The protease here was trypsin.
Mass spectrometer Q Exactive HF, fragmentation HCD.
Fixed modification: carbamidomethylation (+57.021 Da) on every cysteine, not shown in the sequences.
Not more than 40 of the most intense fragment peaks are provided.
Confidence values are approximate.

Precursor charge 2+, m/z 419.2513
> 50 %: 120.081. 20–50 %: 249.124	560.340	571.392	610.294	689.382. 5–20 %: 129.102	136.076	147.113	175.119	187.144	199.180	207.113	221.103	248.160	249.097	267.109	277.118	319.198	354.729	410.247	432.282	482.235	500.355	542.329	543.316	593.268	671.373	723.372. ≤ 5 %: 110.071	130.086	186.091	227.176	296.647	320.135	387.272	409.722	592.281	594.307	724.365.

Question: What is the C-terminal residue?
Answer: Arginine, i.e. R.

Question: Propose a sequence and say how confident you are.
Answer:
#1 EHALLVR (confident, 98%)

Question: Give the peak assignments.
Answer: immonium H (110.071), y1 (175.119), b2-H2O (249.097), b2 (267.109), b3-H2O (320.135), y6 2+ (354.729), y3 (387.272), p-H2O 2+ (410.247), y4 (500.355), y5 (571.392)

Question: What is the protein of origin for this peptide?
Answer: HBS1-like protein (F2P81_024099, A0A6A4RT41), residues 556 to 562 (shared; other genes: 2).

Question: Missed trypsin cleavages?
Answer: Missed sites: 0.

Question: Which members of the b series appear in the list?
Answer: b2.